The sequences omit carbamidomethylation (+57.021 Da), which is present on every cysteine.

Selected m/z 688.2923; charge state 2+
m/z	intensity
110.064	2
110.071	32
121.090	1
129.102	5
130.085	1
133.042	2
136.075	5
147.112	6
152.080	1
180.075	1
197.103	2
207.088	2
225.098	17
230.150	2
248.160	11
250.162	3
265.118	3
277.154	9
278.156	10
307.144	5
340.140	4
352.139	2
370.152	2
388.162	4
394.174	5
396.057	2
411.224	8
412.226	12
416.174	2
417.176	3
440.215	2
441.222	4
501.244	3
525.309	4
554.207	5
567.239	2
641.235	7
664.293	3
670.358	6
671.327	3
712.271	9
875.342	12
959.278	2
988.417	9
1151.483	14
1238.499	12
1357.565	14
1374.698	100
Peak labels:
* 147.112 = y1 +K
* 307.144 = y2 +C
* 394.174 = y3 +S
* 554.207 = y4 +C
* 641.235 = y5 +S
* 712.271 = y6 +A
* 875.342 = y7 +Y
* 988.417 = y8 +L
* 1151.483 = y9 +Y
* 1238.499 = y10 +S
* 225.098 = b2 +HS
* 388.162 = b3 +Y
* 501.244 = b4 +L
* 129.102 = y1-18
* 130.085 = y1-17
* 567.239 = y9-18^2
* 207.088 = b2-18
* 370.152 = b3-18
* 197.103 = a2
* 277.154 = internal YL
* 440.215 = internal YLY
* 110.071 = H immonium
* 133.042 = C(cam) immonium
* 136.075 = Y immonium
Best candidate: HSYLYASCSCK
Certainty: 0.99
Mods: only the fixed ones; Formula: C58H86N16O19S2; Theoretical neutral mass: 1374.5697 Da; Error: +0.3 ppm; Explained intensity: 46%; Cleavages seen: 10 of 10; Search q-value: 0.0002; Observed mass: 1374.570 Da; Residues whose order the peaks leave open: none

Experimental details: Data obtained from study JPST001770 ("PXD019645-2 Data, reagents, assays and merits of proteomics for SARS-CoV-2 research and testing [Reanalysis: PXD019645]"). Protein cleavage by trypsin. What were the spectra measured on? Orbitrap Fusion Lumos.